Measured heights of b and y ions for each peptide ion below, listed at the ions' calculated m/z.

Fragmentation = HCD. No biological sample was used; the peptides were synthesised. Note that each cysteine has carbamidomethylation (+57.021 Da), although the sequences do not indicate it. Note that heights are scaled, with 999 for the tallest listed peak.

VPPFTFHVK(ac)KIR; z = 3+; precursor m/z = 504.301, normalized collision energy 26
175.119 10 y1
197.128 100 b2
343.240 20 y5++
535.827 40 y8++
586.404 20 y4
609.361 50 y9++
657.888 999 y10++
685.472 10 y5
706.414 120 y11++
822.531 10 y6

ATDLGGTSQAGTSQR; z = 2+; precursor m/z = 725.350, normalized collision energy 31
173.092 70 b2
175.119 50 y1
288.119 519 b3
303.178 30 y2
390.210 100 y3
401.203 40 b4
458.225 60 b5
491.257 50 y4
515.246 30 b6
548.279 260 y5
581.794 40 y12++
616.294 30 b7
619.316 280 y6
747.374 180 y7
834.406 380 y8
935.454 200 y9
992.476 400 y10
1049.497 999 y11
1162.581 90 y12
1277.608 90 y13

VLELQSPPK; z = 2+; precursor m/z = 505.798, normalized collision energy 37
147.113 40 y1
213.160 230 b2
244.166 190 y2
341.218 999 y3
428.250 270 y4
556.309 60 y5
669.393 150 y6
798.436 280 y7
911.520 70 y8

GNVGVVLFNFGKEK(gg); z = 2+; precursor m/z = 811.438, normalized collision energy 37
172.072 999 b2
261.156 410 y1
271.140 440 b3
328.162 599 b4
390.198 200 y2
427.230 350 b5
518.293 569 y3
526.298 150 b6
575.315 899 y4
722.383 799 y5
836.426 669 y6
983.495 609 y7
1096.579 509 y8
1195.647 340 y9
1294.715 80 y10
1351.737 170 y11

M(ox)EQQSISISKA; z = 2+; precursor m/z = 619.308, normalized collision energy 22
218.150 250 y2
277.085 410 b2
305.182 929 y3
405.144 300 b3
418.266 240 y4
481.269 90 y9++
505.298 999 y5
533.202 320 b4
545.791 10 y10++
574.784 200 b10++
618.382 190 y6
620.234 160 b5
705.414 410 y7
733.319 340 b6
820.351 180 b7
833.473 380 y8
933.435 180 b8
961.531 480 y9
1020.467 170 b9
1090.574 60 y10